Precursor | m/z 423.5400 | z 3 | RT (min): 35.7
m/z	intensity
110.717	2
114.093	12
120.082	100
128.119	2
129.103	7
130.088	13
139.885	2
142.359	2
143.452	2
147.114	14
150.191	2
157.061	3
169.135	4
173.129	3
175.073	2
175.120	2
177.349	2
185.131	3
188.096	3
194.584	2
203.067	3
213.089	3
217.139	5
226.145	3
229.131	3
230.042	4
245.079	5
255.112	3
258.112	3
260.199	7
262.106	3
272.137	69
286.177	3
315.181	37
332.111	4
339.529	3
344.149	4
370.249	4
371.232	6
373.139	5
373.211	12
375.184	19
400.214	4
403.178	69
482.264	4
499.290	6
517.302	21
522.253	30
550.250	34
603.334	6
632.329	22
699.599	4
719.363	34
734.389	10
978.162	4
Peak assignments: 147.11 y1+ +K; 260.20 y2+ +L; 517.30 y4+ +EQ; 632.33 y5+ +D; 719.36 y6+ +S; 272.14 b2+ +RD; 403.18 b3+ +M; 550.25 b4+ +F; 129.10 y1-H2O+; 130.09 y1-NH3+; 370.25 y3-H2O+; 371.23 y3-NH3+; 499.29 y4-H2O+; 255.11 b2-NH3+; 375.18 a3+; 522.25 a4+; 175.07 internal SD-CO; 203.07 internal SD; 245.08 internal DE; 258.11 internal EQ; 332.11 internal SDE; 373.14 internal DEQ; 120.08 immonium F
Possible identities: {"RDMFSDEQLK": "99%"}
Mods: none
Calculated monoisotopic mass: 1267.5867 Da
Bonds covered: 7 of 9
Protein: Rho guanine nucleotide exchange factor 9 (ARHGEF9, O43307)
Species: Homo sapiens
Measured neutral mass: 1267.598 Da
Residues the ladder does not order: R1-D2, E7-Q8

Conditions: Sampled organism(s): Homo sapiens. The enzyme used for digestion was trypsin. Method used for fragmentation: HCD.